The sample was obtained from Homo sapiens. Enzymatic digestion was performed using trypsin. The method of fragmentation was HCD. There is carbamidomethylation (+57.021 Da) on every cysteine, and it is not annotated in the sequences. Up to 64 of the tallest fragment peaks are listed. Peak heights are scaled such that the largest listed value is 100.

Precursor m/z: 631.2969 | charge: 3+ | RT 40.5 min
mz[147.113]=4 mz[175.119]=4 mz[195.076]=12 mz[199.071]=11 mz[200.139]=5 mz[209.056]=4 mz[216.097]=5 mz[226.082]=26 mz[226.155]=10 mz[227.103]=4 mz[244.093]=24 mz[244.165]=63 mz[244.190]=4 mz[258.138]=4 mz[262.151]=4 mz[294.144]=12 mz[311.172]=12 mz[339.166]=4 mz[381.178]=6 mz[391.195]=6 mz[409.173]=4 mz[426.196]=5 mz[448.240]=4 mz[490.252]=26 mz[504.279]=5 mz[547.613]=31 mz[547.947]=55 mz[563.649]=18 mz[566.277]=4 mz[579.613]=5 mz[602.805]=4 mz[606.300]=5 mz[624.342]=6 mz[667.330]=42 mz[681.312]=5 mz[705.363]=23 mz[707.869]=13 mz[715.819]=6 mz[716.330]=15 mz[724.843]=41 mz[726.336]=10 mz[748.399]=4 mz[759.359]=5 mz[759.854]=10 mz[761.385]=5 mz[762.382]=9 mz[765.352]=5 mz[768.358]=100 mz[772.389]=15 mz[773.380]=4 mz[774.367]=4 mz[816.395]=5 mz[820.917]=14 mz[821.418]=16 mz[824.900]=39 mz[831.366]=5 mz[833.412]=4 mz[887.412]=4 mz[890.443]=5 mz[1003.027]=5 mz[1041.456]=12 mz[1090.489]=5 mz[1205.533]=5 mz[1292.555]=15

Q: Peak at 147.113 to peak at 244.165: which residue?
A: Taking the difference yields 97.052, in agreement with proline (P), residue mass 97.053.

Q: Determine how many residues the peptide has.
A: Residues: 17.

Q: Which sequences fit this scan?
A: {"ENLSDERASGQSCTLPK": 0.99}

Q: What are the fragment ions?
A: y1 at 147.113, y2 at 244.165, y6 at 705.363, y7 at 833.412, y8 at 890.443, y11²⁺ at 602.805, y12²⁺ at 667.330, y13²⁺ at 724.843, y14²⁺ at 768.358, y15²⁺ at 824.900, b2 at 244.093, y2-H2O at 226.155, y7-NH3 at 816.395, y13-NH3²⁺ at 716.330, y14-H2O²⁺ at 759.359, b2-H2O at 226.082, b3-H2O at 339.166, b4-H2O at 426.196, b10-H2O at 1041.456, a2 at 216.097